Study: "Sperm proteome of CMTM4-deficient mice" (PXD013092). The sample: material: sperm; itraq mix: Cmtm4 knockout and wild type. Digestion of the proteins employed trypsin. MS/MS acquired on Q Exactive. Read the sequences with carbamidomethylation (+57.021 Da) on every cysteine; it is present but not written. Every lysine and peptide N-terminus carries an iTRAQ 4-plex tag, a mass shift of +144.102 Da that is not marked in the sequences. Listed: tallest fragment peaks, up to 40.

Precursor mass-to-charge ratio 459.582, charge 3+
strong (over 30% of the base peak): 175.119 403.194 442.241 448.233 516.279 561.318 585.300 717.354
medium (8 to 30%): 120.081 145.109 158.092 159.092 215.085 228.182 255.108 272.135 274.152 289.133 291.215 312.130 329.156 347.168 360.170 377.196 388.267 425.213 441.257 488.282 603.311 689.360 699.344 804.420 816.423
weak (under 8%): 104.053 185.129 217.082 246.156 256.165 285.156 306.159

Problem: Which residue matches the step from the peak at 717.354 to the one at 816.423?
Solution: Peak-to-peak difference 99.069; matches valine (V), residue mass 99.068.

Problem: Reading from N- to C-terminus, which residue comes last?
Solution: It is arginine (R).

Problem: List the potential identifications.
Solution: EELSNVLAAMR (prob. 0.99)

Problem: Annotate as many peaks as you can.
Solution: 104.053 -> imm. M, 145.109 -> cleaved tag, 158.092 -> y_1-NH3+, 175.119 -> y_1+, 185.129 -> int(LA), 246.156 -> a_1+, 256.165 -> int(LAA), 274.152 -> b_1+, 289.133 -> y_2-NH3+, 306.159 -> y_2+, 360.170 -> y_3-NH3+, 377.196 -> y_3+, 403.194 -> b_2+, 448.233 -> y_4+, 488.282 -> a_3+, 516.279 -> b_3+, 561.318 -> y_5+, 585.300 -> b_4-H2O+, 603.311 -> b_4+, 689.360 -> a_5+, 699.344 -> b_5-H2O+, 717.354 -> b_5+, 816.423 -> b_6+

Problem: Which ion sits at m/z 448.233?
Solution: The signal at m/z 448.233 is annotated y_4+: the last 4 residues (AAMR), charge 1+.